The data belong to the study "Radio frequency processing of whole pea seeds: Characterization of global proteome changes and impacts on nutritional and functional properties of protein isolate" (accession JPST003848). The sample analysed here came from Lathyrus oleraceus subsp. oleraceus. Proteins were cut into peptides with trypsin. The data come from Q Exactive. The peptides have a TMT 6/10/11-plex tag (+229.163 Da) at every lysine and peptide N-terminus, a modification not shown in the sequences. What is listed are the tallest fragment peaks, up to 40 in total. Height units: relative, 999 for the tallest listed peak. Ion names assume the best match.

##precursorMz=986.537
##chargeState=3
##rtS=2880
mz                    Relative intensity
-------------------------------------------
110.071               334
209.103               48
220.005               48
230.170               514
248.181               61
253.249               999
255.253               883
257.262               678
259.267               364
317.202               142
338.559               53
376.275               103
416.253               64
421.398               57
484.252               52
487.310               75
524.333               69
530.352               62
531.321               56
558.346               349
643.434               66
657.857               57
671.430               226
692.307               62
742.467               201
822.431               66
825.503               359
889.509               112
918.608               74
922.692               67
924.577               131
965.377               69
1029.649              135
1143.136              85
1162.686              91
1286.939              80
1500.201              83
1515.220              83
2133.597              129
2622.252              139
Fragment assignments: 376.28 (y1) | 918.61 (y4) | 524.33 (y5++) | 1162.69 (y6) | 317.20 (b1) | 487.31 (b3) | 558.35 (b4) | 671.43 (b5) | 742.47 (b6) | 889.51 (b7) | 1029.65 (y5-H2O) | 825.50 (b7-CH4SO) | 924.58 (b8-CH4SO) | 530.35 (a4) | 643.43 (a5) | 110.07 (imm. H) | 230.17 (cleaved tag)
Leading candidate: SLGALAM[+15.9949]VHAENGDAIDEGQKK
Match confidence: 90%
Could also be: -
Molecular formula: C118[13C]12H216N31[15N]3O41S | Calculated monoisotopic mass: 2956.5897 Da | Explained intensity: 42% | Backbone bonds with an ion: 10 of 21 | Protein: dihydropyrimidinase (KIW84_020585, A0A9D4Y6S0) | Position in protein: 230-251 | Species: Pisum sativum | Order not shown by the fragments: L2-G3, V8-I16, G19-K21